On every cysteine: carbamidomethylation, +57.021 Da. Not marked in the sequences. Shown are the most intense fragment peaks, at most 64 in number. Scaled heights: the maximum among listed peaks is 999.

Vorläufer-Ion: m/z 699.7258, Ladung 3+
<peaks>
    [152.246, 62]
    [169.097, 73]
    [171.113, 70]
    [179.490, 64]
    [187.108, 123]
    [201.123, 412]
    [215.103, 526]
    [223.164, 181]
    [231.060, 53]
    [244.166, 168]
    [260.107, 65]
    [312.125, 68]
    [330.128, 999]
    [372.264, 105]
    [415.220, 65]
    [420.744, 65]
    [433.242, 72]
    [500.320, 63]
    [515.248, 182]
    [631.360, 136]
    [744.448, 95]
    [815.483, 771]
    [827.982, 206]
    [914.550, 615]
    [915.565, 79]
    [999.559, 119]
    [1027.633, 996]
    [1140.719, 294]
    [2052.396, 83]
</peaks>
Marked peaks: 171.113 [IG internal], 187.108 [a2], 215.103 [b2], 231.060 [DD internal], 244.166 [y2], 260.107 [MQ internal], 330.128 [b3], 372.264 [y3], 500.320 [y4], 631.360 [y5], 744.448 [y6], 815.483 [y7], 827.982 [y15 2+], 914.550 [y8], 999.559 [y18 2+], 1027.633 [y9], 1140.719 [y10]
Proposed sequence: VDDIGTQDLILVALMQKPK - near certain
Molecular formula: C93H161N23O29S; Monoisotopic mass: 2096.1551 Da; Precursor mass error: +0.2 ppm; Bond coverage: 13 of 18; From protein: Uncharacterized protein (NVIE_011440, A0A060HFI8); Organism: Nitrososphaera viennensis; Observed mass: 2096.156 Da; Residues whose order the peaks leave open: G5-L9, P18-K19

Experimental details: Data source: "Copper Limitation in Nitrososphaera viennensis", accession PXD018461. The sample under study is from Nitrososphaera viennensis EN76. Sample conditions: strain: EN76; material: cells; treatment: copper limitation (TETA chelator); time: 13 days; extract: TRIzol protein extract. The digesting enzyme was trypsin. The instrument was Q Exactive Plus. Processing: isotope clusters collapsed and converted to charge 1; other peaks left as measured.